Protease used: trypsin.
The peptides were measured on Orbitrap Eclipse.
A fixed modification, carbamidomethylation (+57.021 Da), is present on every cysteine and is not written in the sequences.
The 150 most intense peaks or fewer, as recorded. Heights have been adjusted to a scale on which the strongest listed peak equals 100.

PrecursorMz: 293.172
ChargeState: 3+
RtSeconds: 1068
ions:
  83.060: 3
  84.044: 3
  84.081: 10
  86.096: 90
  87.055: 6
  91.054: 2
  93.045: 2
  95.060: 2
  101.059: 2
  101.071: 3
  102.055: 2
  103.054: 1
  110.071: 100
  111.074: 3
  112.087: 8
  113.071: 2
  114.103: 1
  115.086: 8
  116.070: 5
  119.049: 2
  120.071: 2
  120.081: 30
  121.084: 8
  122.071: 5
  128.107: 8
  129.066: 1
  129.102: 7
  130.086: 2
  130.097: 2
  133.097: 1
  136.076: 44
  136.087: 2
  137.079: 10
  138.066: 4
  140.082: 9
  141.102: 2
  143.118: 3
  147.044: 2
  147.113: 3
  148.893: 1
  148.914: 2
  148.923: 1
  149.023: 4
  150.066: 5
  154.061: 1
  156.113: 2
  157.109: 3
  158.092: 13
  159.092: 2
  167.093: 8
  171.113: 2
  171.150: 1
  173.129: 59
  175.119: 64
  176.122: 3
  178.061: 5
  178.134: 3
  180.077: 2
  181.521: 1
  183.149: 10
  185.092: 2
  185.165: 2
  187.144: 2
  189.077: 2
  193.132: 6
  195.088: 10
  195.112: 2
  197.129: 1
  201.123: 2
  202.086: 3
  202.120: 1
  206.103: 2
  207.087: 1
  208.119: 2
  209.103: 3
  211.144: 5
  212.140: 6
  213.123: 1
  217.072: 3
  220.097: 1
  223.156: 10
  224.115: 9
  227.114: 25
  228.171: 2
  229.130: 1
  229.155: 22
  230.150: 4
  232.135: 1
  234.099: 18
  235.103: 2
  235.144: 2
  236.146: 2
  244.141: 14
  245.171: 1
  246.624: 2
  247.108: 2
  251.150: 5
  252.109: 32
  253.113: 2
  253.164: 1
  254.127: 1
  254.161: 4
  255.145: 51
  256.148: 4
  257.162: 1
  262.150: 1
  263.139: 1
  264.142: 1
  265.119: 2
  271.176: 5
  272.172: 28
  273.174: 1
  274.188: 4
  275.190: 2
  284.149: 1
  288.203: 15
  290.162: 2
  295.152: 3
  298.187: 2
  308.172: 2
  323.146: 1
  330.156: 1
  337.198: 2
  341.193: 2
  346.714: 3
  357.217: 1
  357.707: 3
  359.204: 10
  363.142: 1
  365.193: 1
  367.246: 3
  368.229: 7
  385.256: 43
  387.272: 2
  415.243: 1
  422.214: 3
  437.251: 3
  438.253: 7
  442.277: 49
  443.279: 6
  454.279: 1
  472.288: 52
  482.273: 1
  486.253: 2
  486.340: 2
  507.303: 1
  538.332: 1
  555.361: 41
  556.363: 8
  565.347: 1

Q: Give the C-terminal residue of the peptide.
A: It is arginine (R).

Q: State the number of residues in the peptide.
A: Its length is 9 residues.

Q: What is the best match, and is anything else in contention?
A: AGGHLGIPR, 99%

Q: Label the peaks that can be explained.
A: 86.096 -> immonium L/I, 101.071 -> a2, 110.071 -> immonium H, 111.074 -> immonium H+i, 112.087 -> immonium R-17, 129.066 -> b2, 143.118 -> int(LG-28), 157.109 -> y1-18, 158.092 -> a3, 167.093 -> int(GH-28), 171.113 -> int(LG), 175.119 -> y1, 176.122 -> y1+i, 183.149 -> int(IP-28), 193.132 -> y3^2, 195.088 -> int(GH), 211.144 -> int(IP), 223.156 -> int(HL-28), 251.150 -> int(HL), 252.109 -> int(GGH), 253.113 -> int(GGH)+i, 254.161 -> y2-18, 255.145 -> y2-17, 256.148 -> y2-17+i, 272.172 -> y2, 273.174 -> y2+i, 295.152 -> a4, 308.172 -> int(GHL), 323.146 -> b4, 346.714 -> y6^2, 365.193 -> int(GGHL), 367.246 -> y3-18, 368.229 -> y3-17, 385.256 -> y3, 442.277 -> y4, 443.279 -> y4+i, 538.332 -> y5-17, 555.361 -> y5, 556.363 -> y5+i

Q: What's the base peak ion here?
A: The peak at m/z 110.071 is the ion immonium H, which here means the immonium ion of histidine.

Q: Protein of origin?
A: Na+/H+ exchanger NHE1 (TGME49_259200, S8F167), residues 1662 to 1670.

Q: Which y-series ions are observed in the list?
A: y1, y2, y3, y4, y5 and y6.

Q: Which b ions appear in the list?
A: b2 and b4.